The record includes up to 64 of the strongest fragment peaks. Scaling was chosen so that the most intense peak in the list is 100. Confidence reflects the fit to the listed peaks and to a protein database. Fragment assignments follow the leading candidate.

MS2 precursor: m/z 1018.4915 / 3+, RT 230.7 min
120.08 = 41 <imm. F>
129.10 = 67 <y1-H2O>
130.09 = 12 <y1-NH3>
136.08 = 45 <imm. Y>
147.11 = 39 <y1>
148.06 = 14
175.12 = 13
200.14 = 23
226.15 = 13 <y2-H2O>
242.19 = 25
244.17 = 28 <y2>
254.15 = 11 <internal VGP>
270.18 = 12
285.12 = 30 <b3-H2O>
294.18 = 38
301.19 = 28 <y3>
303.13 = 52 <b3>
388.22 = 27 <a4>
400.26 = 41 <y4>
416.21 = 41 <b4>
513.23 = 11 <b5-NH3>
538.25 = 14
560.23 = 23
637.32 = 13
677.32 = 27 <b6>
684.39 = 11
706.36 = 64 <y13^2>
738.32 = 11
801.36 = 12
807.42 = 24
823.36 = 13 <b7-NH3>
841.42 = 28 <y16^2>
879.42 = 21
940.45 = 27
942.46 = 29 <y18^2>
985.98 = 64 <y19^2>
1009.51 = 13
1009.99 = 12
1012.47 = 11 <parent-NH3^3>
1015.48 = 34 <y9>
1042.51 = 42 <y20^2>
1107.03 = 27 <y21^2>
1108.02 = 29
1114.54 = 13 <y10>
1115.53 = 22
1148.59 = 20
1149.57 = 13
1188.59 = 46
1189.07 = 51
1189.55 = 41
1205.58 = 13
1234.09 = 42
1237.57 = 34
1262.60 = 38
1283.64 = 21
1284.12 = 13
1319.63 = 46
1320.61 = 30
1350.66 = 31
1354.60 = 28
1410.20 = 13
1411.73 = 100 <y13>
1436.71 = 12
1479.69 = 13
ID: STNINFYEISSDGNVPSIVHSFEDVGPK as its M+1 isotope
Confidence in the match: fairly confident, 90%
Modified residues: none | Molecular formula: C135H202N34O47 | Matched intensity: 52% | Cleavages seen: 15 of 27 | Taxon: Homo sapiens | Residues whose order the peaks leave open: S1-N3, N5-F6, S11-D12, G13-V15, P16-I18, H20-D24

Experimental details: Sample origin: Homo sapiens. Experimental condition: material: cell line; strain: DOV13. Protease: trypsin. Fragmentation = HCD.